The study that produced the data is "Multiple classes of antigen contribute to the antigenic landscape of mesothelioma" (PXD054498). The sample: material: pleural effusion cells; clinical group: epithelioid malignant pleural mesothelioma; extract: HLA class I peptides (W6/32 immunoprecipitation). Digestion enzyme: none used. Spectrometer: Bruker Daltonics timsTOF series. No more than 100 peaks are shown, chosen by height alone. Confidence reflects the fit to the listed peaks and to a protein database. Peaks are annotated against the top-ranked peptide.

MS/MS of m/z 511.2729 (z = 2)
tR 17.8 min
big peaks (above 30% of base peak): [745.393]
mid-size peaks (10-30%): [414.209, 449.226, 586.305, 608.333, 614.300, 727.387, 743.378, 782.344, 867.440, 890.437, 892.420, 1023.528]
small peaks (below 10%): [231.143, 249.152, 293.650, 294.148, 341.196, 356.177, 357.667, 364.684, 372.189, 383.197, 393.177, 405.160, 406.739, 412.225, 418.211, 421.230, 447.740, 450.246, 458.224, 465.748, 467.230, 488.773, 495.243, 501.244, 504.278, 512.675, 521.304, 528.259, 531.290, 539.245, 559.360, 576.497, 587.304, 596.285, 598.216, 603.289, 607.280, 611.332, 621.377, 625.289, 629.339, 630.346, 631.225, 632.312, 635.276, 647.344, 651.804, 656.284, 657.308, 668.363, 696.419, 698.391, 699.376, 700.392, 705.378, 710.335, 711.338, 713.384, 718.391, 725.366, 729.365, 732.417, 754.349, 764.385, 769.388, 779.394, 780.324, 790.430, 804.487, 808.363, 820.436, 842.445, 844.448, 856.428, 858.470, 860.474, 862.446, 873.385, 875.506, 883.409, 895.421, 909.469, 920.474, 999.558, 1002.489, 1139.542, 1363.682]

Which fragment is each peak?
y4: 521.304
y5 +S: 608.333
y6 +H: 745.393
y7 +I: 858.470
b3 +YIH: 414.209
b4 +S: 501.244
b5 +K: 629.339
b6 +N: 743.378
b6 2+: 372.189
b7 +F: 890.437
y4-NH3: 504.278
y6-H2O: 727.387
y6-NH3 2+: 364.684
y7-NH3 2+: 421.230
b5-H2O: 611.332
b6-H2O: 725.366
a2: 249.152
a7: 862.446
int(HSKN): 467.230
b5 13C: 630.346

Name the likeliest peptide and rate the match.
YIHSKNFI
Certainty: 0.99

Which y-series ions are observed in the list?
y4, y5, y6 and y7.

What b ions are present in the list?
b3, b4, b5, b6 and b7.

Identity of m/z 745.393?
The peak at m/z 745.393 belongs to y6, i.e. the last 6 residues (HSKNFI), charge 1+.